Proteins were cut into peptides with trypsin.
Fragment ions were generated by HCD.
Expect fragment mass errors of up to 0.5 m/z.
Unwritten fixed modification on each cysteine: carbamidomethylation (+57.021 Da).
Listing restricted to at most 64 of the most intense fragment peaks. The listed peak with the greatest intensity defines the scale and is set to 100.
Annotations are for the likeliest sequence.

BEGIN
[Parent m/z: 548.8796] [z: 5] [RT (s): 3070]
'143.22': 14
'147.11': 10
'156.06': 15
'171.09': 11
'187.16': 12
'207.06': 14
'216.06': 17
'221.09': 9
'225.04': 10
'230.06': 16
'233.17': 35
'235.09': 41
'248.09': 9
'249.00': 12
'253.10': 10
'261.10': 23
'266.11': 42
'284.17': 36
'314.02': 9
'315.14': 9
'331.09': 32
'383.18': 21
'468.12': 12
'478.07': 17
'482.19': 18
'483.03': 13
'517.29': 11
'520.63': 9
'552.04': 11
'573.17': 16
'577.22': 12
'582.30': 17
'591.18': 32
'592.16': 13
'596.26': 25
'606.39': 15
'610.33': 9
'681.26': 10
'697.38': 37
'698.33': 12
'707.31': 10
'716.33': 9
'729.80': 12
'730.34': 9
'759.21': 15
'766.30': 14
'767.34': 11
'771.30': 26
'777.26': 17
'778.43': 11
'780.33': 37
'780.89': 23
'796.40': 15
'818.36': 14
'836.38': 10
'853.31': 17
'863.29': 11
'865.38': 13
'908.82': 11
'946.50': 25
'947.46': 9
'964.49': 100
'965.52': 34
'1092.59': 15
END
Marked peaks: [(147.11, "y1 +K"), (284.17, "y2 +H"), (383.18, "y3 +V"), (482.19, "y4 +V"), (610.33, "y5 +Q"), (697.38, "y6 +S"), (796.40, "y7 +V"), (964.49, "y9 +PA"), (1092.59, "y10 +K"), (729.80, "y13++ +NDH"), (780.33, "y14++ +T"), (261.10, "b2 +IF"), (591.18, "b5 +TND"), (777.26, "b7 +AD"), (266.11, "y2-H2O"), (946.50, "y9-H2O"), (573.17, "b5-H2O"), (233.17, "a2"), (865.38, "y16++ or b24+++"), (592.16, "b5 13C"), (698.33, "y6 13C"), (965.52, "y9 13C")]
Peptide call: IFTNDADFSGITNDHKPAVSQVVHK
Chance of being right: 0.99
Other candidates: nothing close
Chemical formula: C121H186N34O39 | Monoisotopic mass: 2739.3616 Da | Matched intensity: 49% | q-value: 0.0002 | Precursor neutral mass: 2739.362 Da | Order not shown by the fragments: I1-F2, T3-D5, A6-D7, F8-I11, N13-H15, P17-A18